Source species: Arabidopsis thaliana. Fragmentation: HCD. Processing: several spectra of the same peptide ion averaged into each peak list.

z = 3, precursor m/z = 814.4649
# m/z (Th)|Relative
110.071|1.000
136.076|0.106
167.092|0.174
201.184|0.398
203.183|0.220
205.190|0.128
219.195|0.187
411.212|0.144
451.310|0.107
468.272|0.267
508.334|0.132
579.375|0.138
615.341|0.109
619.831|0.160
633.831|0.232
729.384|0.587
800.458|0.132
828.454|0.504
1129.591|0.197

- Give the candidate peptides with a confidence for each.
  1. (itraq8)-YFNVPFGHAAIELVAGK(itraq8) - 0.99

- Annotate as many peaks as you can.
  451.310	y1
508.334	y2
579.375	y3
468.272	b1
615.341	b2
729.384	b3
828.454	b4
1129.591	b7
633.831	b8²⁺
800.458	a4
110.071	imm(H)
136.076	imm(Y)

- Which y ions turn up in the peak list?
  y1, y2 and y3.